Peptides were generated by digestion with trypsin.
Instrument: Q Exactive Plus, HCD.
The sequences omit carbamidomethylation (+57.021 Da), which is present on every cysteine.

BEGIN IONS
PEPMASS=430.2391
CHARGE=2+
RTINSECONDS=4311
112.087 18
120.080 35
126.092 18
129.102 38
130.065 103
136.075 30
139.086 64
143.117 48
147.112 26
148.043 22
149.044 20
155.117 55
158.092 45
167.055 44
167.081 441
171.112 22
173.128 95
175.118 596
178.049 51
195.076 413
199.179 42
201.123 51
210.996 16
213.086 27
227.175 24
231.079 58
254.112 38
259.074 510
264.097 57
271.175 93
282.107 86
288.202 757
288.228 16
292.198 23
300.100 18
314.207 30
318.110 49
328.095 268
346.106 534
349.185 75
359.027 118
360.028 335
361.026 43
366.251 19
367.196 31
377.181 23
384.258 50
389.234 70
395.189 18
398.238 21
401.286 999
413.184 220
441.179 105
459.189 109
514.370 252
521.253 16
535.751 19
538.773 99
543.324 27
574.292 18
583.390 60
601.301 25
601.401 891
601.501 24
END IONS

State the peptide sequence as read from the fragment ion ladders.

Precursor: m/z 430.2391; charge: 2+; neutral mass: 858.464 Da.

Here is the y series, read from the C-terminus and starting from water plus a proton (19.018):
y1 175.118: +156.100 = R
y2 288.202: +113.084 = L/I
y3 401.286: +113.084 = L/I
y4 514.370: +113.084 = L/I
y5 601.401: +87.031 = S
Subtracting the last y ion from MH+: 258.07 = a gap consistent with E + E

b ladder as read from the N-terminus, with a proton (1.007) as the base:
b2 259.074: +258.067 = a gap consistent with E + E
b3 346.106: +87.032 = S
b4 459.189: +113.083 = L/I
From the final b ion to the whole peptide (MH+ minus water): 382.27 = a stretch that the mass alone does not identify

What the steps support is <258.067>SLLLR; they leave the rest open. L is written for L/I.

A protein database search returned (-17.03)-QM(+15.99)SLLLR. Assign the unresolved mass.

The gap of 258.067 is (-17.03)-QM(+15.99), calculated 258.067.
The peptide's calculated mass is 858.463 Da.

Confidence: firm
Assigned peaks:
- Imm-R-NH3, 112.087
- y1-NH3+, 158.092
- int(SL-CO), 173.128
- y1+, 175.118
- b2-CH4SO+, 195.076
- int(LL-CO), 199.179
- int(SL), 201.123
- int(LL), 227.175
- a2+, 231.079
- b2+, 259.074
- y2-NH3+, 271.175
- b3-CH4SO+, 282.107
- y2+, 288.202
- y5-H2O++, 292.198
- int(SLL), 314.207
- a3+, 318.110
- b3-H2O+, 328.095
- b3+, 346.106
- y3-NH3+, 384.258
- b4-CH4SO+, 395.189
- p-CH4SO++, 398.238
- y3+, 401.286
- b4-H2O+, 441.179
- b4+, 459.189
- y4+, 514.370
- y5-H2O+, 583.390
- y5+, 601.401